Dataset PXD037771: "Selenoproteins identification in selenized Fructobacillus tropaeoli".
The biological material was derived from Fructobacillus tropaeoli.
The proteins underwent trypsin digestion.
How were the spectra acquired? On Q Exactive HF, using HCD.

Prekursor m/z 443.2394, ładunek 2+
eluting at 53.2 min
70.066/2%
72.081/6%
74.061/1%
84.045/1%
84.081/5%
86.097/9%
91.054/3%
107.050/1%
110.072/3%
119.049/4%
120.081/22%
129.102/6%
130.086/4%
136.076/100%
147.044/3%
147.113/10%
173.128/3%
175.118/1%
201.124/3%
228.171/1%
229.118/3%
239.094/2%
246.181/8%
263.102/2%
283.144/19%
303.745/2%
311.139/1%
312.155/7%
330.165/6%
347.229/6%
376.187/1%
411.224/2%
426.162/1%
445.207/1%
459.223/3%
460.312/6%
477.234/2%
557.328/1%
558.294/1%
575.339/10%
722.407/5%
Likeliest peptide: YFDLTVK [99%]
Modified residues: none; Molecular formula: C43H64N8O12; Theoretical neutral mass: 884.4644 Da; Precursor mass error: -0.1 ppm; Matched intensity: 89%; Bond coverage: 6 of 6; Measured neutral mass: 884.464 Da; Specificity: one end was not made by the enzyme; Order taken from the database: none
Fragment matches:
70.066/2% [?]
72.081/6% [Imm-V]
74.061/1% [Imm-T]
84.045/1% [?]
84.081/5% [Imm-K-NH3]
86.097/9% [Imm-L/I]
91.054/3% [?]
107.050/1% [?]
110.072/3% [?]
119.049/4% [?]
120.081/22% [Imm-F]
129.102/6% [y1-H2O]
130.086/4% [y1-NH3]
136.076/100% [Imm-Y]
147.044/3% [?]
147.113/10% [y1]
173.128/3% [internal TV-CO]
175.118/1% [?]
201.124/3% [internal TV]
228.171/1% [y2-H2O]
229.118/3% [internal DL]
239.094/2% [?]
246.181/8% [y2]
263.102/2% [internal FD]
283.144/19% [a2]
303.745/2% [?]
311.139/1% [b2]
312.155/7% [internal DLT-H2O]
330.165/6% [internal DLT]
347.229/6% [y3]
376.187/1% [internal FDL]
411.224/2% [?]
426.162/1% [b3]
445.207/1% [?]
459.223/3% [?]
460.312/6% [y4]
477.234/2% [internal FDLT]
557.328/1% [y5-H2O]
558.294/1% [?]
575.339/10% [y5]
722.407/5% [y6]